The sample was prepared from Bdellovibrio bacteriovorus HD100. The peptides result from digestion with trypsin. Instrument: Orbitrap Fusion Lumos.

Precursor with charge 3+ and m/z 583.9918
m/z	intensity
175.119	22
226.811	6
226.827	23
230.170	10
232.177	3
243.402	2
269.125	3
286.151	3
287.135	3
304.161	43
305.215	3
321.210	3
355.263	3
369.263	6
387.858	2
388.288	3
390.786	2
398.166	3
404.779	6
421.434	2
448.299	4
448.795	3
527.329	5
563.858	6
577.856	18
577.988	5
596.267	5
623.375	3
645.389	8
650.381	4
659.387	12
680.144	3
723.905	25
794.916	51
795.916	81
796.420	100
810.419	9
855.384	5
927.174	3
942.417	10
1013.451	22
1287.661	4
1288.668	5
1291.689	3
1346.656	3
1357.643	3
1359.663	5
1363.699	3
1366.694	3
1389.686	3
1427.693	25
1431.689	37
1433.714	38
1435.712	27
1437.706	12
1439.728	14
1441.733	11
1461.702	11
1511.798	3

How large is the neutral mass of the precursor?
1748.954 Da; that is (m/z − 1.00728) times 3.

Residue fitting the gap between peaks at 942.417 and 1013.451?
Observed difference: 71.034. Matching residue: alanine (A). Residue mass: 71.037.

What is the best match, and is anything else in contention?
1) [TMTpro]-K[TMTpro]ASTGTYEER (99%)

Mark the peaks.
175.119 y1; 286.151 y2-H2O; 287.135 y2-NH3; 304.161 y2; 305.215 tag ion; 369.263 b1²⁺; 404.779 b2²⁺; 448.299 b3²⁺; 527.329 b5²⁺; 577.856 b6²⁺; 577.988 precursor-H2O³⁺; 596.267 y4; 650.381 b7-H2O²⁺; 659.387 b7²⁺; 723.905 b8²⁺; 855.384 y7; 942.417 y8; 1013.451 y9

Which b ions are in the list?
b1, b2, b3, b5, b6, b7 and b8.

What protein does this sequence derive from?
protein-glutamate O-methyltransferase (cheR, Q6MHS2), residues 167 to 176.